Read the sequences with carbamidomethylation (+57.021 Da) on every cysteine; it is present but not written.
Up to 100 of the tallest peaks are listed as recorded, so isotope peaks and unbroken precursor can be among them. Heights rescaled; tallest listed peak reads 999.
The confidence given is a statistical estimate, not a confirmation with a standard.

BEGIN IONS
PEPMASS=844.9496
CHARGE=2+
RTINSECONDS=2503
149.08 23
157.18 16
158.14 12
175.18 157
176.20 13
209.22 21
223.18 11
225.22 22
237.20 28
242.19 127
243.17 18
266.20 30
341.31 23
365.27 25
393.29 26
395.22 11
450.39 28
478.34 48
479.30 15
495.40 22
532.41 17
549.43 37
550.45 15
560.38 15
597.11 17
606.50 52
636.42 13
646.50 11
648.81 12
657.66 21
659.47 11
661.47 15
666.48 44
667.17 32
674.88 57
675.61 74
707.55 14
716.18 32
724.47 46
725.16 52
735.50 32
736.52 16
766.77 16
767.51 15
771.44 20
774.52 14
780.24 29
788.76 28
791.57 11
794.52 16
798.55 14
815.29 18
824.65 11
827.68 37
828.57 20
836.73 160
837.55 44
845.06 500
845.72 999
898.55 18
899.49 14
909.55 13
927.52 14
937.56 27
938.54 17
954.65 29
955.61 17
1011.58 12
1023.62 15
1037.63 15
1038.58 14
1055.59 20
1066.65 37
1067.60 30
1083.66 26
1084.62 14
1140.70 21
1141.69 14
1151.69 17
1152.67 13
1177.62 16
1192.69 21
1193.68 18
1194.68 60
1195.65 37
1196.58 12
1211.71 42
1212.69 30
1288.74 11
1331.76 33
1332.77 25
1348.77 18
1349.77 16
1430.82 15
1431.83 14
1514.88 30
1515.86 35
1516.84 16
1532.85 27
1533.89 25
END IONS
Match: LQVHQEYLEAFRR
Probability correct: 99%
Modifications: none
Precursor mass error: +3.1 ppm
Explained intensity: 26%
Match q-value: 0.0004
Neutral mass: 1687.885 Da
Order not fixed by the main ion series: L1-Q2, H4-Q5, A10-R12
Marked peaks: y(1)-H2O = 157.18, y(1) = 175.18, b(2)-NH3 = 225.22, b(2) = 242.19, b(3) = 341.31, a(4) = 450.39, y(4)-NH3 = 532.41, y(4) = 549.43, y(4) isotope = 550.45, y(5)-NH3 = 661.47, y(10)^2 = 674.88, y(11)^2 = 724.47, b(6) = 735.50, b(6) isotope = 736.52, y(6)-NH3 = 774.52, y(6) = 791.57, b(7) = 898.55, y(7)-NH3 = 937.56, y(7)-NH3 isotope = 938.54, y(7) = 954.65, y(7) isotope = 955.61, b(8) = 1011.58, y(8)-NH3 = 1066.65, y(8)-NH3 isotope = 1067.60, y(8) = 1083.66, y(8) isotope = 1084.62, b(9) = 1140.70, b(9) isotope = 1141.69, y(10)-NH3 = 1331.76, y(10)-NH3 isotope = 1332.77, y(10) = 1348.77, y(10) isotope = 1349.77, y(11)-NH3 = 1430.82, y(11)-NH3 isotope = 1431.83, b(12) = 1514.88, b(12) isotope = 1515.86

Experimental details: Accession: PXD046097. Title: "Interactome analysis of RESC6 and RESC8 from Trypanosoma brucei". Organism: Trypanosoma brucei. The peptides result from digestion with trypsin. Instrument: Orbitrap Fusion Lumos, HCD. Fragment m/z values are accurate only to about 0.5.